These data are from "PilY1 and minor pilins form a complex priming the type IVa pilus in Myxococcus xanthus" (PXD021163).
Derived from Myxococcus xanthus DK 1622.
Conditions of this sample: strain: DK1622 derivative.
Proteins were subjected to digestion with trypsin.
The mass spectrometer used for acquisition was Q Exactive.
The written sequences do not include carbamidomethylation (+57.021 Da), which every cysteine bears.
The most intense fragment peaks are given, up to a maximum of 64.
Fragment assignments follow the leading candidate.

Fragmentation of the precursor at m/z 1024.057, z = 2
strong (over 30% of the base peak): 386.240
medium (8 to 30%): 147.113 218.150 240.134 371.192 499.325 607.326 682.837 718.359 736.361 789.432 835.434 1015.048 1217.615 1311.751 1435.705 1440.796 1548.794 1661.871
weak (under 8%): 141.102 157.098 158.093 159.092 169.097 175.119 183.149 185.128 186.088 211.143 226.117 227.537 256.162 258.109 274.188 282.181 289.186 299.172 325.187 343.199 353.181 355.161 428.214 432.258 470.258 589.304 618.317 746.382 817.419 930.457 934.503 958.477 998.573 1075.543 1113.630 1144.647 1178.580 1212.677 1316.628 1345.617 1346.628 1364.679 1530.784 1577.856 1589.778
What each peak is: {"147.113": "y1 +K", "218.150": "y2 +A", "289.186": "y3 +A", "386.240": "y4 +P", "499.325": "y5 +L", "1113.630": "y11", "1212.677": "y12 +V", "1311.751": "y13 +V", "1440.796": "y14 +E", "1577.856": "y15 +H", "789.432": "y15 2+", "258.109": "b3 +EAG", "371.192": "b4 +L", "470.258": "b5 +V", "607.326": "b6 +H", "736.361": "b7 +E", "835.434": "b8 +V", "934.503": "b9 +V", "618.317": "b12 2+ +DSV", "1364.679": "b13 +E", "682.837": "b13 2+", "1435.705": "b14 +A", "718.359": "b14 2+", "1548.794": "b15 +L", "1661.871": "b16 +L", "353.181": "b4-H2O", "589.304": "b6-H2O", "817.419": "b8-H2O", "1217.615": "b12-H2O", "1530.784": "b15-H2O", "343.199": "a4", "1015.048": "precursor-H2O 2+", "141.102": "PA-CO internal", "169.097": "PA internal", "183.149": "LP-CO internal", "185.128": "AL internal", "211.143": "LP internal", "240.134": "PAA internal", "282.181": "LPA internal"}
Matches:
1) EAGLVHEVVDSVEALLPAAK	0.99
PTMs: none
Backbone bonds with an ion: 15 of 19
Protein: 3-hydroxyacyl-CoA dehydrogenase (BHS09_35075, A0AAE6G705)
Residues: 184-203
Precursor neutral mass: 2046.099 Da
Residues whose order the peaks leave open: E1-G3, D10-V12